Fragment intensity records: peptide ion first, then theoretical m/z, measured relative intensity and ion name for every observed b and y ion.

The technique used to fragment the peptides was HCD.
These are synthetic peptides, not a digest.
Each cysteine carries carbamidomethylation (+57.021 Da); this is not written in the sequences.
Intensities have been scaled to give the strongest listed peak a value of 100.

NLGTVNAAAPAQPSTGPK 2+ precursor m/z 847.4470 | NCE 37
147.1128, 3 (y1)
228.1343, 34 (b2)
244.1656, 8 (y2)
285.1557, 14 (b3)
301.1870, 11 (y3)
386.2034, 10 (b4)
402.2347, 13 (y4)
441.7376, 2 (y9++)
489.2667, 5 (y5)
586.3195, 100 (y6)
714.3781, 6 (y7)
785.4152, 5 (y8)
882.4680, 61 (y9)
953.5051, 23 (y10)
1024.5422, 18 (y11)
1095.5793, 7 (y12)
1209.6222, 8 (y13)

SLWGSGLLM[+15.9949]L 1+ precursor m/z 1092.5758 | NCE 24
279.1373, 23 (y2)
392.2214, 38 (y3)
444.2242, 6 (b4)
505.3054, 12 (y4)
562.3269, 28 (y5)
588.2776, 16 (b6)
649.3589, 22 (y6)
701.3617, 76 (b7)
706.3804, 65 (y7)
814.4457, 66 (b8)
892.4597, 72 (y8)
961.4811, 100 (b9)

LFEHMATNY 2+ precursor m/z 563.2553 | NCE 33
182.0812, 100 (y1)
261.1598, 14 (b2)
296.1241, 22 (y2)
390.2024, 5 (b3)
397.1718, 5 (y3)
527.2612, 64 (b4)
658.3018, 75 (b5)
729.3389, 67 (b6)
736.3083, 4 (y6)
830.3865, 36 (b7)
865.3509, 6 (y7)
944.4294, 26 (b8)
1012.4193, 5 (y8)

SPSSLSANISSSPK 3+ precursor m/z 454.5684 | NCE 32
147.1128, 34 (y1)
185.0921, 24 (b2)
244.1656, 63 (y2)
272.1241, 4 (b3)
331.1976, 15 (y3)
359.1561, 7 (b4)
418.2296, 27 (y4)
472.2402, 6 (b5)
505.2617, 100 (y5)
559.2722, 8 (b6)
618.3457, 21 (y6)
630.3093, 9 (b7)
732.3887, 9 (y7)
744.3522, 21 (b8)

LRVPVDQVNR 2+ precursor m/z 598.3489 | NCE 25
175.1190, 11 (y1)
270.1924, 11 (b2)
369.2609, 7 (b3)
414.2221, 5 (y7++)
454.2716, 2 (b8++)
516.2889, 100 (y4)
565.3820, 3 (b5)
631.3158, 2 (y5)
680.4090, 94 (b6)
808.4676, 4 (b7)
827.4370, 21 (y7)
907.5359, 4 (b8)
926.5054, 16 (y8)
1021.5789, 9 (b9)

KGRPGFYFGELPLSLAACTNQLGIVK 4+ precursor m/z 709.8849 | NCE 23
147.1128, 36 (y1)
246.1812, 67 (y2)
322.1874, 2 (b6++)
359.2653, 15 (y3)
386.2398, 4 (y7++)
403.7190, 4 (b7++)
416.2867, 50 (y4)
418.2206, 4 (b11+++)
436.7636, 14 (y8++)
450.5715, 10 (b12+++)
477.2532, 3 (b8++)
488.2662, 6 (b13+++)
516.7789, 39 (y9++)
517.2769, 58 (b14+++)
529.3708, 27 (y5)
552.2975, 38 (y10++)
554.9716, 12 (b15+++)
570.2853, 9 (b10++)
578.6506, 78 (b16+++)
587.8161, 18 (y11++)
602.3297, 34 (b17+++)
626.8273, 82 (b11++)
643.3674, 2 (b6)
644.3581, 13 (y12++)
655.6732, 4 (b18+++)
657.4294, 17 (y6)
675.3537, 8 (b12++)
687.8741, 8 (y13++)
689.3558, 9 (b19+++)
727.3701, 7 (b20+++)
731.8957, 43 (b13++)
770.0563, 20 (b21+++)
771.4723, 47 (y7)
775.4117, 94 (b14++)
792.9425, 6 (y15++)
806.4308, 4 (b7)
807.7510, 9 (b22+++)
826.7581, 9 (b23+++)
831.9537, 100 (b15++)
864.4528, 4 (b24+++)
867.4723, 93 (b16++)
872.5200, 63 (y8)
884.4720, 6 (y24+++)
897.4756, 6 (b25+++)
902.9908, 72 (b17++)
903.4791, 65 (y25+++)
983.0062, 18 (b18++)
1032.5507, 71 (y9)
1103.5878, 58 (y10)
1154.5808, 11 (b21++)
1174.6249, 19 (y11)
1239.6335, 20 (b23++)
1287.7090, 4 (y12)
1296.1755, 6 (b24++)

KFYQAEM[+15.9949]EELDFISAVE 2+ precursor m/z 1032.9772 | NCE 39
148.0604, 74 (y1)
247.1288, 100 (y2)
276.1707, 26 (b2)
439.2340, 37 (b3)
522.2288, 15 (b8++)
567.2925, 29 (b4)
586.7501, 16 (b9++)
638.3297, 45 (b5)
767.3723, 66 (b6)
914.4077, 27 (b7)
1043.4503, 60 (b8)
1172.4928, 65 (b9)
1285.5769, 14 (b10)
1400.6039, 50 (b11)